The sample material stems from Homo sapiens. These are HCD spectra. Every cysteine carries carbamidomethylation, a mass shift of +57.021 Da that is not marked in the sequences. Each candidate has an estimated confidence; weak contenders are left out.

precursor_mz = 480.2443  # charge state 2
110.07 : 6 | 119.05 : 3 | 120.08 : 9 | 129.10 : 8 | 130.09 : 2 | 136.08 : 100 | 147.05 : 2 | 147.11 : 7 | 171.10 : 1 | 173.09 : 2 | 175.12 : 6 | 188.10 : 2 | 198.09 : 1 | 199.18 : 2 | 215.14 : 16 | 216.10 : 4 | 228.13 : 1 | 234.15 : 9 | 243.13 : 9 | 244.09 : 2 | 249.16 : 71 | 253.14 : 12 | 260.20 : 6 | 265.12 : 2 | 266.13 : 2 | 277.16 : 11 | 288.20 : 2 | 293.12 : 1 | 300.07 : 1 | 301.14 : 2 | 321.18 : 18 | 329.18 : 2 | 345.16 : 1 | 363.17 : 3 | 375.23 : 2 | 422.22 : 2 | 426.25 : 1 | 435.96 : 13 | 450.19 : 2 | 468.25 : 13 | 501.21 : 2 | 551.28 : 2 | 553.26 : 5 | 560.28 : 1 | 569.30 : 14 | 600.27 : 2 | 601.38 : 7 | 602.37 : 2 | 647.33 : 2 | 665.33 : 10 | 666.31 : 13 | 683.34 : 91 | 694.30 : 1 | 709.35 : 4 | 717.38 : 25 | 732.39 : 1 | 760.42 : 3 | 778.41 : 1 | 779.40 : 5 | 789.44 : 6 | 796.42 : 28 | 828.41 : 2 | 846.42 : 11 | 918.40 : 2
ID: YLNTFSSK (confidence 99%)
Modifications: none | Theoretical neutral mass: 958.4760 Da | Precursor error: -2.0 ppm | Intensity explained: 71% | Measured neutral mass: 958.474 Da | Stretches of unproven order: none
Annotated peaks: imm(F) = 120.08, y1-H2O = 129.10, y1-NH3 = 130.09, imm(Y) = 136.08, y1 = 147.11, internal-NT-CO = 188.10, internal-NT-H2O = 198.09, internal-NT = 216.10, internal-LN = 228.13, y2 = 234.15, a2 = 249.16, b2 = 277.16, y3 = 321.18, internal-LNT = 329.18, internal-NTF-H2O = 345.16, internal-NTF = 363.17, y4 = 468.25, y5-H2O = 551.28, y5 = 569.30, y6-H2O = 665.33, y6-NH3 = 666.31, y6 = 683.34, y7-H2O = 778.41, y7-NH3 = 779.40, y7 = 796.42